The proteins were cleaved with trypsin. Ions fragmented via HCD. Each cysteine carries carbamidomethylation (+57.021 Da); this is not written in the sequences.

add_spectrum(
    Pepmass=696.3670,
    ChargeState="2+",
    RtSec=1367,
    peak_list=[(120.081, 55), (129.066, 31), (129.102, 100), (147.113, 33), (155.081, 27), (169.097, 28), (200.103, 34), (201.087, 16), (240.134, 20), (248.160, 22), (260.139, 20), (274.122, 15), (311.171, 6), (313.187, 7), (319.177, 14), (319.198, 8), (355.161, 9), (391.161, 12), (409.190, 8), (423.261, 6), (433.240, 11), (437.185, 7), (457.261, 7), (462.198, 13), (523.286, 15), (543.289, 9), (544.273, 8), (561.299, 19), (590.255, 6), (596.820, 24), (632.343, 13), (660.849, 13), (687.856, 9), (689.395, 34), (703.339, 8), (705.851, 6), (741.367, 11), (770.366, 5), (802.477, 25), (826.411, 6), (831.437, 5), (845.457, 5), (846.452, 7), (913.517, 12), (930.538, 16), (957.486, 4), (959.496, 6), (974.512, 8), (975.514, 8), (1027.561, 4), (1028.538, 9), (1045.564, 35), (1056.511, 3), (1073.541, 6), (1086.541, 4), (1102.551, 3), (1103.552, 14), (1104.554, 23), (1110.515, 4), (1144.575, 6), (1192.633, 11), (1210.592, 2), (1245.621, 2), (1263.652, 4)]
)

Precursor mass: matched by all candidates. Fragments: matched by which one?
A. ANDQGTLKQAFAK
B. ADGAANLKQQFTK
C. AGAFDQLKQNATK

Answer: C
Matching b and y ions: 3 for A, 6 for B and 24 for C.

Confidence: 99%
Fragment assignments: 120.081 = F immonium; 129.066 = b(2)+; 129.102 = y(1)-H2O+; 147.113 = y(1)+; 200.103 = b(3)+; 248.160 = y(2)+; 319.198 = y(3)+; 391.161 = FDQ internal; 433.240 = y(4)+; 457.261 = y(8)-NH3++; 462.198 = b(5)+; 523.286 = y(9)++; 543.289 = y(5)-H2O+; 544.273 = y(5)-NH3+; 561.299 = y(5)+; 590.255 = b(6)+; 596.820 = y(10)++; 632.343 = y(11)++; 660.849 = y(12)++; 687.856 = precursor-NH3++; 689.395 = y(6)+; 703.339 = b(7)+; 802.477 = y(7)+; 831.437 = b(8)+; 913.517 = y(8)-NH3+; 930.538 = y(8)+; 959.496 = b(9)+; 1027.561 = y(9)-H2O+; 1028.538 = y(9)-NH3+; 1045.564 = y(9)+; 1056.511 = b(10)-NH3+; 1073.541 = b(10)+; 1144.575 = b(11)+; 1192.633 = y(10)+; 1245.621 = b(12)+